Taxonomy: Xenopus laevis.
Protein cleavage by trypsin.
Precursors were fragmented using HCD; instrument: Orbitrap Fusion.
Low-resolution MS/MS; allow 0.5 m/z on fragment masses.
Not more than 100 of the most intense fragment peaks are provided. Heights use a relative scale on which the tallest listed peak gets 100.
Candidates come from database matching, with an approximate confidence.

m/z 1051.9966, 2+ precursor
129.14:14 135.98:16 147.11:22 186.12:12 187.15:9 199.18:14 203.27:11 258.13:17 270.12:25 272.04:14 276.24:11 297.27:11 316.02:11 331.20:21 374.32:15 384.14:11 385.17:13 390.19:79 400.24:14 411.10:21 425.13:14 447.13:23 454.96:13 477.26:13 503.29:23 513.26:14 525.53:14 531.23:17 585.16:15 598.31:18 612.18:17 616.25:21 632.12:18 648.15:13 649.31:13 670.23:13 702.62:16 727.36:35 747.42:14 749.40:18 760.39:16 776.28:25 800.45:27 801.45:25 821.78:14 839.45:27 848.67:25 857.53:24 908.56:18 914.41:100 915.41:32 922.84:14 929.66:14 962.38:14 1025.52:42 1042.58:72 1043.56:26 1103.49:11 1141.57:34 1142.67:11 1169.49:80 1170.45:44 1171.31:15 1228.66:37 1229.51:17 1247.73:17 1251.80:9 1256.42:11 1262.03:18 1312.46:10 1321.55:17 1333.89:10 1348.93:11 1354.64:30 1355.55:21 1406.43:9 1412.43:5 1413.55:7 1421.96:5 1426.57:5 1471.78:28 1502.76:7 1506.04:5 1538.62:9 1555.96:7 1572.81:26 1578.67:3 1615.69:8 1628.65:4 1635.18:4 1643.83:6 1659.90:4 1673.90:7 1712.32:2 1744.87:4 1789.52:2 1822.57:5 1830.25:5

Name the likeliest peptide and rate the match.
(ac)-ASSDQTDQSVQGGPSLINEK
Conf.: almost certain

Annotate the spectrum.
y(9) 914.41, y(3) 390.19, y(10) 1042.58, y(10)-17 1025.52, y(12) 1228.66, y(14)-18^2 727.36, y(11) 1141.57, y(9) iso1 915.41, y(14) 1471.78, y(7) 800.45, y(8)-18 839.45, y(15) 1572.81, y(10) iso1 1043.56, b(3)-18 270.12, y(8) 857.53, y(4) 503.29, y(1) 147.11, y(5) 616.25, b(6) 632.12, y(17)^2 908.56, y(2)-18 258.13, b(5) 531.23, b(5)-18 513.26, b(7) 747.42, b(9) 962.38, y(1)-18 129.14, b(4)-18 385.17, y(11) iso1 1142.67, y(2) 276.24

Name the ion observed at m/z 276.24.
m/z 276.24: y(2), the last 2 residues (EK), charge 1+.

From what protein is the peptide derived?
Peroxisomal membrane protein PEX14 (pex14.L, A0A8J0T8A1), residues 2 to 21.